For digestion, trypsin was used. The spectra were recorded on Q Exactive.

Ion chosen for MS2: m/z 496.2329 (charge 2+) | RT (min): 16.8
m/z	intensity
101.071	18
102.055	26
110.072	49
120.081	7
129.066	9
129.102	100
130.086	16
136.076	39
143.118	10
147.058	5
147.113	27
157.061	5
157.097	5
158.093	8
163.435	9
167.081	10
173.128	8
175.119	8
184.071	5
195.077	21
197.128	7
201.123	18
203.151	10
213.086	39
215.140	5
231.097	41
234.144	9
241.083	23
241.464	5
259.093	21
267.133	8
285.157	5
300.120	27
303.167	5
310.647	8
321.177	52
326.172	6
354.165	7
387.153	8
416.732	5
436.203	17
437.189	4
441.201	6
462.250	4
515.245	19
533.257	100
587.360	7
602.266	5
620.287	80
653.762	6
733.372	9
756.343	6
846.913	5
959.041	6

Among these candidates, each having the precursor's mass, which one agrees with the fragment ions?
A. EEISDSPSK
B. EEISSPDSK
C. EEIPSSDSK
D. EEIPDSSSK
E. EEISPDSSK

E, that is, EEISPDSSK. A count of matched b and y ions gives 8 for A, 8 for B, 7 for C, 7 for D and 10 for E.

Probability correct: 99%
Interpreted peaks: 129.102 -> y1-H2O, 533.257 -> y5, 620.287 -> y6, 321.177 -> y3, 231.097 -> a2, 213.086 -> internal PD, 300.120 -> internal SPD, 147.113 -> y1, 102.055 -> a1, 241.083 -> b2-H2O, 259.093 -> b2, 515.245 -> y5-H2O, 201.123 -> internal IS, 436.203 -> y4, 130.086 -> y1-NH3, 733.372 -> y7, 234.144 -> y2, 310.647 -> y6++, 387.153 -> internal SPDS, 173.128 -> internal IS-CO, 267.133 -> y5++, 354.165 -> b3-H2O, 441.201 -> b4-H2O, 303.167 -> y3-H2O